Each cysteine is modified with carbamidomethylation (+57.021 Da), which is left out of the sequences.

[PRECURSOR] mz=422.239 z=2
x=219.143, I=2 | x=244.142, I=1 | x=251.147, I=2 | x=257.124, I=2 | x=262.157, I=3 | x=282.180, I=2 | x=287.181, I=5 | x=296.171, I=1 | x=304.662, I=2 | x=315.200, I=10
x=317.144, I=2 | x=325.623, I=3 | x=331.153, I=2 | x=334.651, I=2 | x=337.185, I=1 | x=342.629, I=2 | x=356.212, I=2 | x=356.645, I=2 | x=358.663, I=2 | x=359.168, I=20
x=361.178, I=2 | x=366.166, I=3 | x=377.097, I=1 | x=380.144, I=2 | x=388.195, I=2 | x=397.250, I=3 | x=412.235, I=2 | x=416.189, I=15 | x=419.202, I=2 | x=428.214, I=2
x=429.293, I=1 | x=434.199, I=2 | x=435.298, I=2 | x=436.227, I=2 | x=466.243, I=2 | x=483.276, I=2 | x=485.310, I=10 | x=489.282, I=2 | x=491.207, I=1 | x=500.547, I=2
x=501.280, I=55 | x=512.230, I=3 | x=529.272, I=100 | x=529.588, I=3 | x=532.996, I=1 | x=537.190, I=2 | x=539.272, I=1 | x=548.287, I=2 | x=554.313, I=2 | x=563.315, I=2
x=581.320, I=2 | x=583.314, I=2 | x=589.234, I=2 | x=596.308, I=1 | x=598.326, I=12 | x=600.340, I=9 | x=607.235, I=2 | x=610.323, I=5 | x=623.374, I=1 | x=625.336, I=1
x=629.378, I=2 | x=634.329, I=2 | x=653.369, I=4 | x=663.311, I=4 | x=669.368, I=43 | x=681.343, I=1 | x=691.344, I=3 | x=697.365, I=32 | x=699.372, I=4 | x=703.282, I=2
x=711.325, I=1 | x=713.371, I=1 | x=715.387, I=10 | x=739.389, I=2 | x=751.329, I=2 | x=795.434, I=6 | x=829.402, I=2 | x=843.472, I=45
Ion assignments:
b2 244.14
LPA internal 282.18
b6-H2O^2 304.66
y3 315.20
b3 359.17
a4 388.20
b4 416.19
y5 485.31
a5 501.28
b5 529.27
y6-NH3 583.31
y6 600.34
a7 669.37
b7 697.37
p 843.47
Putative peptide: SRN(deam)GLPAK - 95%
Molecular formula: C35H62N12O12
Calculated mass: 842.4610 Da
Explained intensity: 70%
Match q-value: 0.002
Protein match: Large ribosomal subunit protein uL2 (rplB, A5FMZ7)
Neutral mass: 842.463 Da

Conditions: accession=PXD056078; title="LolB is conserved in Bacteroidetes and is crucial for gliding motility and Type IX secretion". The biological material was derived from Flavobacterium johnsoniae. Peptides were generated by digestion with trypsin. Instrument | timsTOF Pro.